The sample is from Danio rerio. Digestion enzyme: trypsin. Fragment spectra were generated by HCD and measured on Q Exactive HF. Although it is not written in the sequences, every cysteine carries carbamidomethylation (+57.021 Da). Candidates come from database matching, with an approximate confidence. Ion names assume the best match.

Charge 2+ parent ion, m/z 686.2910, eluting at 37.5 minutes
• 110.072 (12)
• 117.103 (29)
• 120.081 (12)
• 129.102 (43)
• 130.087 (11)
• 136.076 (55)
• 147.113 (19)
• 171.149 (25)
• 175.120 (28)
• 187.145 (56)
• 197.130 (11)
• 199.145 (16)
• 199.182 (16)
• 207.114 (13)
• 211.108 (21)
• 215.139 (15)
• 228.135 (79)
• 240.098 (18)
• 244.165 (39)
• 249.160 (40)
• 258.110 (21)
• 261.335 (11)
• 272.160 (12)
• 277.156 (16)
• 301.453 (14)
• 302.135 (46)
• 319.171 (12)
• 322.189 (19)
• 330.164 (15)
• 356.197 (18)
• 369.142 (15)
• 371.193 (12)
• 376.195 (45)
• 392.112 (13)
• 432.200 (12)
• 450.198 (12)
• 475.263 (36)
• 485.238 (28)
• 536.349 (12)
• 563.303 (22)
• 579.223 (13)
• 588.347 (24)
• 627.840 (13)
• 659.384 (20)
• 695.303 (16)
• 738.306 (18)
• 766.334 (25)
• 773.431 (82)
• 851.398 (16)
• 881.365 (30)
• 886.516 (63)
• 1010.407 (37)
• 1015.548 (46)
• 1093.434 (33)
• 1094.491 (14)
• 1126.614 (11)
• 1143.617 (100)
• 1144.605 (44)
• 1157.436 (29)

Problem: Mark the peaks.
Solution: [(175.120, "y1 +R"), (322.189, "y2 +F"), (695.303, "y5 +DEE"), (766.334, "y6 +A"), (881.365, "y7 +D"), (1010.407, "y8 +E"), (1157.436, "y9 +M(+15.99)"), (579.223, "y9++"), (215.139, "b2 +TL"), (197.130, "b2-H2O"), (187.145, "a2"), (120.081, "imm. F")]

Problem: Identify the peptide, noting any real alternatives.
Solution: TLM(+15.99)EDADEEFR [99%]

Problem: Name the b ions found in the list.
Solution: b2.

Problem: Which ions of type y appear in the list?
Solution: y1, y2, y5, y6, y7, y8 and y9.

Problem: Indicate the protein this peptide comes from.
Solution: ferroxidase (hephl1a, X1WD76), residues 252 to 262.